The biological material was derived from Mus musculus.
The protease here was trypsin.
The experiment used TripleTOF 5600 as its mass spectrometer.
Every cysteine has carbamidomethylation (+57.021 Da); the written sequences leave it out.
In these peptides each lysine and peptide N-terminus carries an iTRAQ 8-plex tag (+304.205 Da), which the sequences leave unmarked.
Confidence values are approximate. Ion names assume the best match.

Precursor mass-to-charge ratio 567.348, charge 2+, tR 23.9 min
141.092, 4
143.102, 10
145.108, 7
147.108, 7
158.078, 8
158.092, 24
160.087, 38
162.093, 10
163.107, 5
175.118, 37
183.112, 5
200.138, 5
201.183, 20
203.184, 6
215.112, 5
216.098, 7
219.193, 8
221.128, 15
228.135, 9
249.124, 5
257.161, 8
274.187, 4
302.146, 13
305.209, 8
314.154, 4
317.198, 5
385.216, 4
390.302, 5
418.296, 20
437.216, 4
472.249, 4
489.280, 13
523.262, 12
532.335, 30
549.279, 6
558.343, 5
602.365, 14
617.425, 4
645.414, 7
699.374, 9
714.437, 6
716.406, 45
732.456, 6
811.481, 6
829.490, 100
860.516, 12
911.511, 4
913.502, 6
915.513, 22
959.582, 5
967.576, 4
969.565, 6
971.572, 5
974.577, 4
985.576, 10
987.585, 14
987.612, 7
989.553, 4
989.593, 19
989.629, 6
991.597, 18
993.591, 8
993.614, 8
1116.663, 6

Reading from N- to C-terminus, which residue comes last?
R, that is, arginine.

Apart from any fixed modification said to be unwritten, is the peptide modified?
No, there is none to report.

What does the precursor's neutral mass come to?
A neutral mass of 1132.681 Da follows from (m/z − 1.00728) × 2.

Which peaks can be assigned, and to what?
175.118 y1 | 274.187 y2 | 489.280 y4 | 602.365 y5 | 716.406 y6 | 418.296 b1 | 532.335 b2 | 645.414 b3 | 732.456 b4 | 860.516 b5 | 959.582 b6 | 158.092 y1-NH3 | 257.161 y2-NH3 | 385.216 y3-NH3 | 472.249 y4-NH3 | 699.374 y6-NH3 | 714.437 b4-H2O | 390.302 a1 | 617.425 a3 | 558.343 prec-H2O 2+

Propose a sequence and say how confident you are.
LNLSQVR
Certainty: 0.99